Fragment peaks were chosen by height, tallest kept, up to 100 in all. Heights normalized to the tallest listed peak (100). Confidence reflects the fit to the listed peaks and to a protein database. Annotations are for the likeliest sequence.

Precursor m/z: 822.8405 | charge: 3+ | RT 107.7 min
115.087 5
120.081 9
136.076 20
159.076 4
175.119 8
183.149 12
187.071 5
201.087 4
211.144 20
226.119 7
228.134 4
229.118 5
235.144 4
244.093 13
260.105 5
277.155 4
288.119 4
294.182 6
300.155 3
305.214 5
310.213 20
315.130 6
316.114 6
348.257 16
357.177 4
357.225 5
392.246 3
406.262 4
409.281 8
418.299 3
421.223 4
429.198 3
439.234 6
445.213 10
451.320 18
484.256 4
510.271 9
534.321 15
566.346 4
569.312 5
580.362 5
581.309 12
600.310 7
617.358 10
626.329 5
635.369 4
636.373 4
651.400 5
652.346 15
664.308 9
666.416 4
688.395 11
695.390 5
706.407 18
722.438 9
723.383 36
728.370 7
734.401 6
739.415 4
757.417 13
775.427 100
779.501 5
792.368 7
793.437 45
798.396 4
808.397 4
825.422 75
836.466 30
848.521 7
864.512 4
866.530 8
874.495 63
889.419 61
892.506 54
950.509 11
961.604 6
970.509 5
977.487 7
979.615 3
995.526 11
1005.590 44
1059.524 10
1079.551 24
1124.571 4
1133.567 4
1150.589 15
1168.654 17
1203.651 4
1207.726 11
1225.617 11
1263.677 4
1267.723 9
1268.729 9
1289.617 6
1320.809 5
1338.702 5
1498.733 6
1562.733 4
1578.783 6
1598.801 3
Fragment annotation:
m/z 451.320: y1 +K[+304.2071]
m/z 580.362: y2 +E
m/z 651.400: y3 +A
m/z 722.438: y4 +A
m/z 418.299: b1 +[+304.2071]-L
m/z 666.416: b3 +TF
m/z 779.501: b4 +L
m/z 866.530: b5 +S
m/z 979.615: b6 +L
m/z 1207.726: b8 +LD
m/z 1320.809: b9 +L
m/z 848.521: b5-H2O
m/z 961.604: b6-H2O
m/z 120.081: imm F
m/z 305.214: cleaved tag
Plausible peptides:
1. [+304.2071]-LTFLSLLDLPLTIAAEK[+304.2071]	0.90
PTMs: a TMTpro tag on the N-terminus and a TMTpro tag on K17; Molecular formula: C104[13C]14H198N20[15N]4O31; Precursor error: -0.4 ppm; Explained intensity: 9%; Cleavages seen: 11 of 16; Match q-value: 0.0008; Precursor neutral mass: 2465.500 Da

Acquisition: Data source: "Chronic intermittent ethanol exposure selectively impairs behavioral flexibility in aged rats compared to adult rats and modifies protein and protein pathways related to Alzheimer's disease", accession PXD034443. The sample was prepared from Rattus norvegicus. Experimental condition: material: hippocampus; time: aged (70 weeks old at start); tmt mix: ethanol gavage and water gavage rats; fraction: 4. For digestion, trypsin was used. Data acquired on Q Exactive HF.